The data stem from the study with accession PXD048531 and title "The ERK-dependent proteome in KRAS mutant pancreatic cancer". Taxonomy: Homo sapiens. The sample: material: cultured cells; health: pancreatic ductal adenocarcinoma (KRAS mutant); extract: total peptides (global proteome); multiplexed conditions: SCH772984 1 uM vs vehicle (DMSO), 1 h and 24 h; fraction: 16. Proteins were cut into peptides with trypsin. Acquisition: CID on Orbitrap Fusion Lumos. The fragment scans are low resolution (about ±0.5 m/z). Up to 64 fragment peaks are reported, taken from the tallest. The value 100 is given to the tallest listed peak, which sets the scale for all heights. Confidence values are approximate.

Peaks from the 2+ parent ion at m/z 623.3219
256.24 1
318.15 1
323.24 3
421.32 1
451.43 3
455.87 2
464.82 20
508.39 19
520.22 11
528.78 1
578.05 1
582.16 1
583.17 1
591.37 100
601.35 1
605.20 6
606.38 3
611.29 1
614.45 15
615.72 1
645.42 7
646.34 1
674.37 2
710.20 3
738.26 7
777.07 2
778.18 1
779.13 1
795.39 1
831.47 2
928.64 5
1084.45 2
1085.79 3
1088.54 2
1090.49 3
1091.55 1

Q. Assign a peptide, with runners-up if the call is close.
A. (ac)-M(ox)QPWHGK(tmtpro) (confidence 99%)

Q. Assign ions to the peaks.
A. y1 at 451.43; y5++ at 464.82; y2 at 508.39; precursor-H2O++ at 614.45; y3 at 645.42; y3 13C at 646.34; b5 at 738.26; y5 at 928.64

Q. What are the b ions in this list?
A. b5.

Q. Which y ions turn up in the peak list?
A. y1, y2, y3 and y5.

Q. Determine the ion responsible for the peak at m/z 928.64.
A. m/z 928.64 corresponds to y5, i.e. the last 5 residues (PWHGK), charge 1+.